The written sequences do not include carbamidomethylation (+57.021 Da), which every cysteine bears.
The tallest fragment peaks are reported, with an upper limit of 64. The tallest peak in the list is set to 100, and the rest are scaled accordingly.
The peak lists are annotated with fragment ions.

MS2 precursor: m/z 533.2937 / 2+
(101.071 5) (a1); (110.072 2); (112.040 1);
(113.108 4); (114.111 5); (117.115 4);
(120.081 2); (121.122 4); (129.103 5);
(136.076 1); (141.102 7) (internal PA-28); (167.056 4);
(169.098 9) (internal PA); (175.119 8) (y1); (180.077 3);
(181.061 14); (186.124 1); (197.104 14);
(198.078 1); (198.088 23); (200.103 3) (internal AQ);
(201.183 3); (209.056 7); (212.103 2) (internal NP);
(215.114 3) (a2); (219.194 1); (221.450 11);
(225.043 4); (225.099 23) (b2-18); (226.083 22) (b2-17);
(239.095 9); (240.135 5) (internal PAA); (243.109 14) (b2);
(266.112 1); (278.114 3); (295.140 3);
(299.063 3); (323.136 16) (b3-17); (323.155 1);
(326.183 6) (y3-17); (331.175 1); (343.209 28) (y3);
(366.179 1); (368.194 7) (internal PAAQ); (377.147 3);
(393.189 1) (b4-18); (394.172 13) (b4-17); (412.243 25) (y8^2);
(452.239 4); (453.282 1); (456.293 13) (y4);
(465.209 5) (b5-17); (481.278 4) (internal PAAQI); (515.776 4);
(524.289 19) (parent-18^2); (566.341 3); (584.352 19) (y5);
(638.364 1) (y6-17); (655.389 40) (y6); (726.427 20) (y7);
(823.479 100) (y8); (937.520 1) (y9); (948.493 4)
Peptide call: QNPAAQIPAR
Est. probability: 99%
Modified residues: none
Molecular formula: C45H76N16O14
Mass error: +0.1 ppm
Explained intensity: 73%
Protein match: Unconventional myosin-VI (MYO6, Q9UM54)
Residues whose order the peaks leave open: P8-A9

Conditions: The origin of the sample is Homo sapiens. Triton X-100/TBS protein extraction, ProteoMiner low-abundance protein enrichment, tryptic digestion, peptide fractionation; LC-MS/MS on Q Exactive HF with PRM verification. Sample details: material: kidney tissue; method: LC-MS/MS, Q Exactive HF. Fragmentation type: HCD.